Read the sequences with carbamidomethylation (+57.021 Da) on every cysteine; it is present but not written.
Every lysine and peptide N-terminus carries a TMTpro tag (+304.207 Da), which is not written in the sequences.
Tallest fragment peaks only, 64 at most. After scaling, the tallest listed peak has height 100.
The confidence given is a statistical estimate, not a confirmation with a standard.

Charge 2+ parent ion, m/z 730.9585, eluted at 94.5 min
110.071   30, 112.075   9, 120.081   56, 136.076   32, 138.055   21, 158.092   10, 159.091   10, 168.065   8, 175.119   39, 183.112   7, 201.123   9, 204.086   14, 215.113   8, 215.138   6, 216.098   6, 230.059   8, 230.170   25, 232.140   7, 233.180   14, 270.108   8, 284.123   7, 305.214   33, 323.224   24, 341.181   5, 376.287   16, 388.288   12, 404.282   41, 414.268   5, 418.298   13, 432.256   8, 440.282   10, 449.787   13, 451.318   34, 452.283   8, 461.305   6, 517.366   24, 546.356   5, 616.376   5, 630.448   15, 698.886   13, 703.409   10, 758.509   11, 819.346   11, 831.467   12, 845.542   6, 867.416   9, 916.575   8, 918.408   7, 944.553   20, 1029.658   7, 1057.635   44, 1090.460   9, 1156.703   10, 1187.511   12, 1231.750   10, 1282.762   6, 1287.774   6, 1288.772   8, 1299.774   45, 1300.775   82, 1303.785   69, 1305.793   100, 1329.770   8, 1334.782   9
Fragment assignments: 158.092 y1-NH3, 175.119 y1, 215.113 y2-NH3, 232.140 y2, 305.214 cleaved tag, 376.287 a1, 404.282 b1, 432.256 y4, 517.366 b2, 616.376 y6, 630.448 b3, 703.409 y7, 758.509 b4, 831.467 y8, 845.542 b5, 916.575 b6, 944.553 y9, 1029.658 b7, 1057.635 y10
Candidates: {"VLLQSALSLGR": "99%"}
Theoretical neutral mass: 1459.9047 Da; Share of listed intensity explained: 28%; Bond coverage: 9 of 10; Source protein: RUN and FYVE domain-containing protein 1 (RUFY1, Q96T51); Order taken from the database: S8-L9

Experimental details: Sample organism: Homo sapiens. Protease: trypsin. Run on Orbitrap Exploris 480, fragmented with HCD.